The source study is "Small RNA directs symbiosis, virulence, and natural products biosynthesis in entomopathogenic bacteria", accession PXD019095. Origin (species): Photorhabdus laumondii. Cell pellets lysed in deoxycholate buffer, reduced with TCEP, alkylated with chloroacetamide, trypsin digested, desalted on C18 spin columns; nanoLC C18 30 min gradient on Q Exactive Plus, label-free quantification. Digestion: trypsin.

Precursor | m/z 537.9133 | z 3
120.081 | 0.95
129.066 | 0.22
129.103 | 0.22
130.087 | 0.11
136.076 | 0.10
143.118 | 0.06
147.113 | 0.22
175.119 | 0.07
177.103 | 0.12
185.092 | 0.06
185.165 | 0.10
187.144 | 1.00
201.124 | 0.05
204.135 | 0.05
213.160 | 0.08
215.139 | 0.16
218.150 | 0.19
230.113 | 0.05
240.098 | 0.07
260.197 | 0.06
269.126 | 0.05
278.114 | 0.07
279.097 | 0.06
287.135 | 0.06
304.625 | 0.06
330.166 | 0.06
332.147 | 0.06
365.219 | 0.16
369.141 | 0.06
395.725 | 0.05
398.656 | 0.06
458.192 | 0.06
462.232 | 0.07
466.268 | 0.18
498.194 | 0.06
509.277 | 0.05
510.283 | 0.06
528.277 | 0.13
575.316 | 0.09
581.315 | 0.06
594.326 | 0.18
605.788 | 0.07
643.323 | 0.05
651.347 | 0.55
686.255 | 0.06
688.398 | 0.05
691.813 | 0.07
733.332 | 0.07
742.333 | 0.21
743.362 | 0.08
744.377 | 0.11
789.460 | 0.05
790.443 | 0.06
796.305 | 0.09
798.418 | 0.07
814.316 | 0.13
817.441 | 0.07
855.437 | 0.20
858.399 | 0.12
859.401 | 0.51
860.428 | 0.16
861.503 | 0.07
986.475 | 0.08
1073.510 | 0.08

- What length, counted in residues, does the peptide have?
  The peptide has 17 residues.

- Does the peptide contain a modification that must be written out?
  None to report.

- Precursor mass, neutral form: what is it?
  Neutral mass: 1610.718 Da; formula: (m/z − 1.00728) × 3.

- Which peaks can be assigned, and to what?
  m/z 120.081: F immonium
m/z 651.347: y7
m/z 147.113: y1
m/z 129.066: b2
m/z 129.103: y1-18
m/z 742.333: y15(2+)
m/z 855.437: y9
m/z 218.150: y2
m/z 594.326: y6
m/z 466.268: y4
m/z 365.219: y3
m/z 814.316: b9
m/z 130.087: y1-17
m/z 796.305: b9-18
m/z 1073.510: y11
m/z 986.475: y10
m/z 798.418: y8
m/z 691.813: y14(2+)
m/z 605.788: y12(2+)
m/z 398.656: b9-18(2+)
m/z 304.625: b7-18(2+)
m/z 287.135: b4
m/z 201.124: y2-17
m/z 269.126: b4-18
m/z 230.113: b3

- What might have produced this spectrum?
  GATGDHSMGFGGATFAK
Chance of being right: 99%
Not ruled out: -

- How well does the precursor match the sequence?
  The theoretical value, m/z 537.9122, yields a relative error of +2.1 ppm.

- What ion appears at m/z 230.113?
  Ion b3 is the peak at m/z 230.113: the first 3 residues (GAT), charge 1+.

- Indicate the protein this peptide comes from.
  TonB-dependent hemoglobin/transferrin/lactoferrin family receptor (GPY51_01930, A0A6L9JLR3), residues 185 to 201.

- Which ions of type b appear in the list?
  b2, b3, b4 and b9.